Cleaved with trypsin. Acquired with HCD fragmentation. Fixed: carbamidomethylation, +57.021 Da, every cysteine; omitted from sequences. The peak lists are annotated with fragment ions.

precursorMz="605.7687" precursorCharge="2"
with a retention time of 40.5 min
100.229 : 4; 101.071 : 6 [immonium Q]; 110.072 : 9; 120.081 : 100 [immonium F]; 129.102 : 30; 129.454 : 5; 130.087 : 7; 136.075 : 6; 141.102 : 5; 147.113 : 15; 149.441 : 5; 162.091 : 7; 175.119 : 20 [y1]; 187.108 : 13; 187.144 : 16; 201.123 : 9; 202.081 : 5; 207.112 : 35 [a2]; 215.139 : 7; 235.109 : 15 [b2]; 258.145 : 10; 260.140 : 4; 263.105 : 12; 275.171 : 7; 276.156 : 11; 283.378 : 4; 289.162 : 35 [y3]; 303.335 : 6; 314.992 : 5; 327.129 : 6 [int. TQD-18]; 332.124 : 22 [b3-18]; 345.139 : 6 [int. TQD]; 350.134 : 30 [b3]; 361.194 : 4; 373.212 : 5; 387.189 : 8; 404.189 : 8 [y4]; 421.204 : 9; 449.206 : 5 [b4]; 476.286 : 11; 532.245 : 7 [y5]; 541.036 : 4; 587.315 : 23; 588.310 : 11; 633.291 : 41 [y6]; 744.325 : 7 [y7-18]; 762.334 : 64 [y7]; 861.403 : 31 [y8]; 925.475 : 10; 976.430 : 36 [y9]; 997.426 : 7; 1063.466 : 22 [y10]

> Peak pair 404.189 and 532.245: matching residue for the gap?
Peak-to-peak difference 128.056; matches glutamine (Q), residue mass 128.059.

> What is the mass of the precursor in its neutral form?
Taking the proton mass 1.00728 off the m/z and then multiplying by 2 gives 1209.523 Da.

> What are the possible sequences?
{"FSDVETQDGGR": "firm"}